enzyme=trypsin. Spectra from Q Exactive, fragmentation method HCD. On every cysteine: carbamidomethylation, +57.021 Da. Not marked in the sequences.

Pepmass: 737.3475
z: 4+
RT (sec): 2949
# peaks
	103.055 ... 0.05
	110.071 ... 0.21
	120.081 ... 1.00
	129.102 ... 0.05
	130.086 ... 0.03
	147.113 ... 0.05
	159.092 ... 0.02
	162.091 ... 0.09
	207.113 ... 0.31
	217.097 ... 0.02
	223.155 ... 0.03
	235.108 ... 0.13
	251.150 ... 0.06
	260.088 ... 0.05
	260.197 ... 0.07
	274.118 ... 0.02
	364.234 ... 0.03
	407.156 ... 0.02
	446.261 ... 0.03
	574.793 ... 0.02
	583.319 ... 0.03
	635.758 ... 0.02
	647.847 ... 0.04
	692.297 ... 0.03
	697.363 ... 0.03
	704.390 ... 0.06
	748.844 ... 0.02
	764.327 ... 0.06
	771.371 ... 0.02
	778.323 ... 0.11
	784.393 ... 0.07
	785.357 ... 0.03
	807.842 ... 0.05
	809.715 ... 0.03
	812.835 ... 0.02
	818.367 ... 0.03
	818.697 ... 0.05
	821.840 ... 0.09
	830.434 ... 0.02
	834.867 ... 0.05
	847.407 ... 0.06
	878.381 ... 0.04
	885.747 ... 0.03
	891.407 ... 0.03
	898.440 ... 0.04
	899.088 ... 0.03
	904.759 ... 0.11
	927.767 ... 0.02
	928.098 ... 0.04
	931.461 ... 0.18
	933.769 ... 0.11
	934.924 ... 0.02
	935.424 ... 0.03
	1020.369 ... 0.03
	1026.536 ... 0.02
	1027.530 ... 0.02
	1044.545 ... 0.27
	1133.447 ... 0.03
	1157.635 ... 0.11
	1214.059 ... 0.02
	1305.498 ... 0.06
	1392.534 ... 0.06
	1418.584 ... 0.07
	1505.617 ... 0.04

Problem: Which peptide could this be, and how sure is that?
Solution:
- FSGDLDDQTCREDLHILFSNHGEIK: 99%

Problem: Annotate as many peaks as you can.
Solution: immonium F at 120.08 | a2 at 207.11 | y9 at 1044.55 | immonium H at 110.07 | y8 at 931.46 | b2 at 235.11 | y24 3+ at 933.77 | y10 at 1157.64 | y23 3+ at 904.76 | y7 at 784.39 | y2 at 260.20 | y12 2+ at 704.39 | y21 3+ at 847.41 | int(LH) at 251.15 | int(SGD) at 260.09 | y1-H2O at 129.10 | y1 at 147.11 | y11 2+ at 647.85 | y4 at 446.26 | y5 at 583.32 | y20 3+ at 809.72 | int(LHI) at 364.23 | y1-NH3 at 130.09 | y6 at 697.36 | int(LH-CO) at 223.16 | y22 3+ at 885.75 | b4 at 407.16 | b2-H2O at 217.10 | y19 3+ at 771.37 | y20 2+ at 1214.06 | b3-H2O at 274.12 | y9-H2O at 1026.54

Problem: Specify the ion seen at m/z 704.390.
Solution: m/z 704.390: y12 2+, the last 12 residues (LHILFSNHGEIK), charge 2+.

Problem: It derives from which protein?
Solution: Lupus La protein (SSB, P05455), residues 236 to 260.